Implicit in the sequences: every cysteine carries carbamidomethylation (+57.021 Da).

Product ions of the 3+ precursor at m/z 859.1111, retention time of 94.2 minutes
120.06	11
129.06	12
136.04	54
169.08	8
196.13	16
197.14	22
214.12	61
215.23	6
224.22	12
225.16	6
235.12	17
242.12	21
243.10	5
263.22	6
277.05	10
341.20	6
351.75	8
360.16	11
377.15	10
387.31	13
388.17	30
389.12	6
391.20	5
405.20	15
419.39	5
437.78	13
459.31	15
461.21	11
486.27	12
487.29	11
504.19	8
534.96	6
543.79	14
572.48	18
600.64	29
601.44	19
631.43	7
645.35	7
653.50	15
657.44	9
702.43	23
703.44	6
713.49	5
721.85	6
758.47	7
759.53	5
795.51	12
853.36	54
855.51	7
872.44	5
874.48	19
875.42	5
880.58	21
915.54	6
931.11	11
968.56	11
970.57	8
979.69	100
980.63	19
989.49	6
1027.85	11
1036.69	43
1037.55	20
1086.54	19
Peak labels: 360.16 = y3, 461.21 = y4, 631.43 = y6, 702.43 = y7, 351.75 = y7 2+, 874.48 = y9, 437.78 = y9 2+, 989.49 = y10, 1086.54 = y11, 543.79 = y11 2+, 572.48 = y12 2+, 657.44 = y14 2+, 721.85 = y15 2+, 795.51 = y16 2+, 880.58 = y18 2+, 931.11 = y19 2+, 979.69 = y20 2+, 653.50 = y20 3+, 1036.69 = y21 2+, 242.12 = b2, 405.20 = b3, 504.19 = b4, 129.06 = y1-H2O, 970.57 = y20-H2O 2+, 224.22 = b2-H2O, 388.17 = b3-NH3, 486.27 = b4-H2O, 855.51 = b8-H2O, 968.56 = b9-H2O, 214.12 = a2, 377.15 = a3, 853.36 = parent-H2O 3+, 120.06 = F immonium, 136.04 = Y immonium, 389.12 = b3-NH3 iso1, 703.44 = y7 iso1, 875.42 = y9 iso1
Suggested sequence: QIYVNPTGLFEIGGPDGDAGLTGRK
Probability correct: 0.99
Theoretical neutral mass: 2574.3078 Da; Intensity explained: 71%; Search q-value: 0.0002; From protein: S-adenosylmethionine synthase (metK, A0ABU5LQD6); Protein positions: 235-259

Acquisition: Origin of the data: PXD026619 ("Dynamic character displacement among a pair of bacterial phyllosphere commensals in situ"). The study's record names Rhizobium sp. Leaf68 and Sphingomonas sp. Leaf257. The proteins had been digested by trypsin. MS/MS on Orbitrap Fusion, fragmentation by HCD. Expect fragment mass errors of up to 0.5 m/z.